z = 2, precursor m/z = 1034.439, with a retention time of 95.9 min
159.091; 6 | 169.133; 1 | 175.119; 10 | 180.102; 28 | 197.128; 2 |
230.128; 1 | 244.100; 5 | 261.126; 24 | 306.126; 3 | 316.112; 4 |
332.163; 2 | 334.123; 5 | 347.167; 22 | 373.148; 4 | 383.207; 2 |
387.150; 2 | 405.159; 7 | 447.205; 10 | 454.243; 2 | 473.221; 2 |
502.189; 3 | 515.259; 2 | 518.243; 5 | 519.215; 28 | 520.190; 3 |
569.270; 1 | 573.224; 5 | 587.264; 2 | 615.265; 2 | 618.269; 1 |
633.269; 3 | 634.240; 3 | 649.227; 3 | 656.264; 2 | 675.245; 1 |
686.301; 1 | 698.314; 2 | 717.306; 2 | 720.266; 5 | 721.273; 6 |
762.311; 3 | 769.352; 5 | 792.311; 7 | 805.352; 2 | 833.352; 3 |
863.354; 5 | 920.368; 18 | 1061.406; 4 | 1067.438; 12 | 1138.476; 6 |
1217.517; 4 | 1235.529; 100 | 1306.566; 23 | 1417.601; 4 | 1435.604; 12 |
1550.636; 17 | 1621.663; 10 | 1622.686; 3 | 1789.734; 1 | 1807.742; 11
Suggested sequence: IM(ox)WADEAPAFGAASDGDGDR [99%]
Calculated mass: 2066.8640 Da | Organism: Chlamydomonas reinhardtii
Interpreted peaks: 1235.529 y13; 519.215 y5; 261.126 b2; 1306.566 y14; 347.167 y3; 920.368 y10; 1550.636 y16; 1067.438 y11; 1435.604 y15; 1807.742 y18; 447.205 b3; 175.119 y1; 1621.663 y17; 405.159 internal M(ox)WA; 792.311 y8; 721.273 y7; 1138.476 y12; 159.091 imm. W; 334.123 internal M(ox)W; 769.352 b7-CH4SO; 518.243 b4; 863.354 y9; 1217.517 y13-H2O; 316.112 internal ADE; 1417.601 y15-H2O; 373.148 internal WAD; 762.311 b6; 833.352 b7; 502.189 y5-NH3; 634.240 y6; 306.126 internal M(ox)W-CO; 633.269 b5; 387.150 internal ADEA; 615.265 b5-H2O; 383.207 b3-CH4SO; 698.314 b6-CH4SO; 515.259 internal PAFGAA; 805.352 a7; 197.128 b2-CH4SO; 454.243 b4-CH4SO; 1789.734 y18-H2O; 618.269 y13 2+; 569.270 b5-CH4SO

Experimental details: In terms of species, the sample is from Chlamydomonas reinhardtii. Protease: trypsin. MS/MS acquired on Orbitrap Fusion.